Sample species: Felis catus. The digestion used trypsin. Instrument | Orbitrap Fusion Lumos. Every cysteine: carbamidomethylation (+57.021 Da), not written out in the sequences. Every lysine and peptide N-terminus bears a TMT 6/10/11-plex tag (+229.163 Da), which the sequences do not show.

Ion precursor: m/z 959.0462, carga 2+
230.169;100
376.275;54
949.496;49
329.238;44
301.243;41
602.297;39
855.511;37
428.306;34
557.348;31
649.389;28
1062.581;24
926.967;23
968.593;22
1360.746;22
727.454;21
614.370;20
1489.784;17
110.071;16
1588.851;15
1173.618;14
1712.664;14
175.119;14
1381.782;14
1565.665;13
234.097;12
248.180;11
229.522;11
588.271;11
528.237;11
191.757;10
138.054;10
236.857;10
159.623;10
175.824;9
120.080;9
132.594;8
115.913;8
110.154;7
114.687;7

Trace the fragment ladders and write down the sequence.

The precursor ion (m/z 959.0462, charge 2+) has a neutral mass of 1916.078 Da.

Beginning at water plus a proton (19.018), read the y ions from the C-terminus:
y1 376.275: +357.257 = K(+229.16)
y3 649.389: +273.114 = a gap that fits C(+57.02) + L/I, or S + W (order open)
y 949.496: +300.107 = a gap that fits H + Y, or N + W (order open)
y 1062.581: +113.085 = L/I
y 1360.746: +298.165 = unidentified residues
y 1489.784: +129.038 = E
y 1588.851: +99.067 = V
What remains between the final y ion and the whole peptide (MH+)? 328.23 = V with the terminal +229.16

Here is the b series, read from the N-terminus and starting from a proton (1.007):
b1 329.238: +328.231 = V with the terminal +229.16
b2 428.306: +99.068 = V
b3 557.348: +129.042 = E
b4 614.370: +57.022 = G
b5 727.454: +113.084 = L/I
b6 855.511: +128.057 = Q
b7 968.593: +113.082 = L/I

The steps fix VVEGLQL{300.107}{273.114}K, where a mass stands for residues that they leave open. Any L could be I.

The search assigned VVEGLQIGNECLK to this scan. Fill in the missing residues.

300.107: GNE, 300.107 by calculation
273.114: C[Carbamidomethyl]L, 273.115 by calculation
The peptide's calculated mass is 1916.081 Da.

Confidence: high
Marked peaks:
whole tag	230.169
a1	301.243
b1	329.238
y1	376.275
b2	428.306
b3	557.348
b4	614.370
y3	649.389
b5	727.454
b6	855.511
y6	949.496
b7	968.593
y7	1062.581
y8-17	1173.618
y10	1360.746
y11	1489.784
y12	1588.851